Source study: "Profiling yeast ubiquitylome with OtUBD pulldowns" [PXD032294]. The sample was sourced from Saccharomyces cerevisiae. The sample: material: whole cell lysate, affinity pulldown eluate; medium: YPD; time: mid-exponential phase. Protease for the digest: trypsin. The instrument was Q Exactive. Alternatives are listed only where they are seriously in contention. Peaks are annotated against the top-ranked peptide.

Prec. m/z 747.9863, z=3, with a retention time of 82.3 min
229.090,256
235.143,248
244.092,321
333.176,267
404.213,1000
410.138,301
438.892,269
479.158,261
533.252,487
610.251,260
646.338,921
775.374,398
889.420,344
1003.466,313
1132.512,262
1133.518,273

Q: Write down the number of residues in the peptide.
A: Residues: 19.

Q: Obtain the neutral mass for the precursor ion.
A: First m/z − 1.00728, then × 3: 2240.937 Da.

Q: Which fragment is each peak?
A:
ion	m/z
internal-QD	244.092
y3	333.176
y4	404.213
b3	410.138
b4-H2O	479.158
y5	533.252
b5	610.251
y6	646.338
y7	775.374
y8	889.420
y9	1003.466
y10	1132.512
y10 isotope	1133.518

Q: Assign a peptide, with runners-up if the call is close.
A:
- FDM(ox)SLQQDEENNELEAGEK	confident

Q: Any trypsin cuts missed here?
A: Missed cleavages: none.